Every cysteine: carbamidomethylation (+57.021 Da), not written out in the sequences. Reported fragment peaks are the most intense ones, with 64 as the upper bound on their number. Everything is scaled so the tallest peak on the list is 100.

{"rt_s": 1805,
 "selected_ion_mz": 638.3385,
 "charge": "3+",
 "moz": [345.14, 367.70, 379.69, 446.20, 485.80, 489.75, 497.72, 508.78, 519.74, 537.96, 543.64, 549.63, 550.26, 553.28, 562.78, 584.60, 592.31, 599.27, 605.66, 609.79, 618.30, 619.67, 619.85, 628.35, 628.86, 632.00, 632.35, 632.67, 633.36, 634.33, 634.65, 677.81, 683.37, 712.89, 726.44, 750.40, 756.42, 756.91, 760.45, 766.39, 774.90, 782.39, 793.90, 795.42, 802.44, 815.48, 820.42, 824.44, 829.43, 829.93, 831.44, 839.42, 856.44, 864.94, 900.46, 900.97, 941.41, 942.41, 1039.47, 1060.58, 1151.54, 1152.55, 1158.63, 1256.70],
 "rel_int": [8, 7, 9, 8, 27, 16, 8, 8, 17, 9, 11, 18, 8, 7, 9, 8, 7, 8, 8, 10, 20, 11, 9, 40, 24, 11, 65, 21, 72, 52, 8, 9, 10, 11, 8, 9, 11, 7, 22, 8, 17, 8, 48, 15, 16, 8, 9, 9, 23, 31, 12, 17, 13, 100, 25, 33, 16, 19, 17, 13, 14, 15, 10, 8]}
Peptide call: LAAASDEPVKETQNLQAK
Reliability: 90%
Error: +1.8 ppm
Source protein: Spectrin alpha chain (EDS130_LOCUS7387, A0A813WB21)
Residues: 1422-1439
Peak assignments:
- y7, 802.44
- y10, 1158.63
- y11^2, 628.35
- y13^2, 750.40
- y14^2, 793.90
- y15^2, 829.43
- y16^2, 864.94
- y17^2, 900.46
- y11-17^2, 619.85
- y15-18^2, 820.42
- y16-17^2, 856.44
- b16-18^2, 839.42
- p-17^3, 632.67
- int(AASD), 345.14
- int(PVKETQ), 683.37
- y15^2 iso1, 829.93
- y17^2 iso1, 900.97

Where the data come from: Species sampled: Adineta vaga. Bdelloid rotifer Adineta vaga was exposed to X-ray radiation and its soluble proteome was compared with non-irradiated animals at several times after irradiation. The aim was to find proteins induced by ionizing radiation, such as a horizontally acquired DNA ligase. Sample conditions: material: whole animal soluble protein extract. Peptides were produced with trypsin as the protease. Recorded on timsTOF Pro.